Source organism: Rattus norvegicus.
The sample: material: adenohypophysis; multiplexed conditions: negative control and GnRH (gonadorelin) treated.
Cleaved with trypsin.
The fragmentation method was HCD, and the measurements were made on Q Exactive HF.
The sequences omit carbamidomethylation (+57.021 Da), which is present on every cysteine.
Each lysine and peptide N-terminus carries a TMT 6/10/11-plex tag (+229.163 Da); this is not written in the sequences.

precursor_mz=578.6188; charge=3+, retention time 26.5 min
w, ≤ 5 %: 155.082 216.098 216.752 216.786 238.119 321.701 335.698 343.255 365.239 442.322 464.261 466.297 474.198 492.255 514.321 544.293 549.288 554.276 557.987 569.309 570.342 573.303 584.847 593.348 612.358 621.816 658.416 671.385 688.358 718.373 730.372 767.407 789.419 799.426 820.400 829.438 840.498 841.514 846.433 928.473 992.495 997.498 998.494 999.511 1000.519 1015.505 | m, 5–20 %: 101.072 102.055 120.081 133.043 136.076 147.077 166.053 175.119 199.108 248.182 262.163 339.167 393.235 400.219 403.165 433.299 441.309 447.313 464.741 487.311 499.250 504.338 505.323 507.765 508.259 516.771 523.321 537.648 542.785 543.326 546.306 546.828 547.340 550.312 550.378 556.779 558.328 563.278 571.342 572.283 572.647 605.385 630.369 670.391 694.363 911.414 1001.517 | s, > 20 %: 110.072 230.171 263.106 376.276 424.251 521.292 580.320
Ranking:
* GHVFEESQVAGTPM(+15.99) (95%)
Modified residues: oxidation on M14
Monoisotopic mass: 1732.8293 Da
Intensity explained: 37%
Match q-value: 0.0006
Fragment assignments:
101.072	Q immonium
102.055	E immonium
110.072	H immonium
120.081	F immonium
166.053	y1
199.108	y2-CH4SO
230.171	whole tag
262.163	b3++
263.106	y2
335.698	b4++
400.219	b5++
403.165	y4-H2O
424.251	b2
464.741	b6++
474.198	y5-H2O
499.250	b7-H2O++
508.259	b7++
523.321	b3
563.278	b8-H2O++
572.283	b8++
621.816	b9++
670.391	b4
799.426	b5
928.473	b6
997.498	b7-H2O
1015.505	b7